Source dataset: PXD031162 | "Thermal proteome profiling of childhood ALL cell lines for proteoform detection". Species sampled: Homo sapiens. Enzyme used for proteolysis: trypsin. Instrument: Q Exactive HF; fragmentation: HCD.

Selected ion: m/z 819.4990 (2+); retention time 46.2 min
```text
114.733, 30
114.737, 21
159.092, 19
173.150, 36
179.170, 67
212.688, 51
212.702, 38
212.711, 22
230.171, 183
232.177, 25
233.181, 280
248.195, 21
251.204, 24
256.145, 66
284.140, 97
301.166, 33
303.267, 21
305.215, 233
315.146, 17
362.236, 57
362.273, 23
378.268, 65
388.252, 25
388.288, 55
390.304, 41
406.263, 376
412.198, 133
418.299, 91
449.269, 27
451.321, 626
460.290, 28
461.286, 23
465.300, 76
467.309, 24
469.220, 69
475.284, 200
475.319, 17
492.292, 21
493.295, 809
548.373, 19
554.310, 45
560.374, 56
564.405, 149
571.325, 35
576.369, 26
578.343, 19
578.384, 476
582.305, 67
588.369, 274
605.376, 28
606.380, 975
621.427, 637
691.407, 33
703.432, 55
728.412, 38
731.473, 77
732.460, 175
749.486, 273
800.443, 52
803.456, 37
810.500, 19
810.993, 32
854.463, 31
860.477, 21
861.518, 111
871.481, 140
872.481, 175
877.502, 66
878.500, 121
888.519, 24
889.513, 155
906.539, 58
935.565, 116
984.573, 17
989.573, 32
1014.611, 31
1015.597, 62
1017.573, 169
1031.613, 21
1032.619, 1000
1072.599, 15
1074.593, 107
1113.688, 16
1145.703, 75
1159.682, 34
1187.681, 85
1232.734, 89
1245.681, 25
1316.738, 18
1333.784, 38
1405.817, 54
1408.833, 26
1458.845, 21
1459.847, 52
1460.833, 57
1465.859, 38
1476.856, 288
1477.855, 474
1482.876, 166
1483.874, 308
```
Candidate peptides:
1. [TMTpro]-TSLPWQGLK[TMTpro]	almost certain, 99%
PTMs: a TMTpro tag on the N-terminus and a TMTpro tag on K9
Molecular formula: C64[13C]14H126N14[15N]4O19
Calculated mass: 1636.9798 Da
Error: +2.2 ppm
Explained intensity: 67%
Bonds covered: 8 of 8
Protein match: Casein kinase I isoform alpha (CSNK1A1, P48729)
Protein positions: 217-225
Organism: Homo sapiens
Precursor neutral mass: 1636.983 Da
Peak annotations:
ion	m/z
Imm-W	159.092
internal-PW-CO	256.145
internal-PW	284.140
cleaved tag	305.215
internal-WQ	315.146
a1	378.268
b1	406.263
internal-PWQ	412.198
y1	451.321
a2	465.300
internal-PWQG	469.220
b2-H2O	475.284
b2	493.295
y2	564.405
a3	578.384
internal-PWQGL	582.305
b3-H2O	588.369
b3	606.380
y3	621.427
b4	703.432
y4-H2O	731.473
y4-NH3	732.460
y4	749.486
precursor-H2O++	810.500
precursor-NH3++	810.993
a5	861.518
b5	889.513
y5	935.565
a6	989.573
y6-NH3	1015.597
b6	1017.573
y6	1032.619
b7	1074.593
y7	1145.703
a8	1159.682
b8	1187.681
y8	1232.734